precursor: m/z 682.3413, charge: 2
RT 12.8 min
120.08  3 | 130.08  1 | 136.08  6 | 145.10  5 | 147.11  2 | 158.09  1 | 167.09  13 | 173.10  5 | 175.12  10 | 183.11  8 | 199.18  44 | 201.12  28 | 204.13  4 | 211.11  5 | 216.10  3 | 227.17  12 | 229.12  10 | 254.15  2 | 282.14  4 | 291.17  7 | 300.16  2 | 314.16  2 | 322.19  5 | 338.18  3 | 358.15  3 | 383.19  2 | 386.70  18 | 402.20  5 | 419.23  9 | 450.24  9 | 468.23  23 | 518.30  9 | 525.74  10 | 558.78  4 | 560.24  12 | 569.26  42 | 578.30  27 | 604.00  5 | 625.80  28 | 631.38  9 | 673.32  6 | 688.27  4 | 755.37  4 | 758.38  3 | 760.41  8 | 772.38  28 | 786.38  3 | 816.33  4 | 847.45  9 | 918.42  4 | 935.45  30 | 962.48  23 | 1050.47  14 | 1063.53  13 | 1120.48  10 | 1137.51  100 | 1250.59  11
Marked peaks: [(120.08, "immonium F"), (136.08, "immonium Y"), (158.09, "y1-NH3"), (175.12, "y1"), (183.11, "int. IS-H2O"), (199.18, "a2"), (201.12, "int. IS"), (227.17, "b2"), (322.19, "y2"), (358.15, "int. YH(cam)"), (386.70, "y5++"), (450.24, "y3"), (468.23, "y6++"), (525.74, "y7++"), (569.26, "y8++"), (578.30, "y4"), (625.80, "y9++"), (758.38, "a6"), (772.38, "y5"), (786.38, "b6"), (918.42, "y6-NH3"), (935.45, "y6"), (1050.47, "y7"), (1120.48, "y8-NH3"), (1137.51, "y8"), (1250.59, "y9")]
Top hit: IISDYH(cam)QQFR
Confidence: 0.90
Next best: -
Monoisotopic mass: 1362.6680 Da
Error: -0.0 ppm
Explained intensity: 71%
Bond coverage: 9 of 9
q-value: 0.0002
From protein: Apolipoprotein B-100 (APOB, P04114)
Stretches of unproven order: none

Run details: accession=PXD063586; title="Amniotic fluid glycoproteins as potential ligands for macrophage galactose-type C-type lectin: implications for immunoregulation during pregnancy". Species: Homo sapiens. Conditions of this sample: material: amniotic fluid. The protease used was trypsin. Measurements were performed with Orbitrap Exploris 480 as the instrument.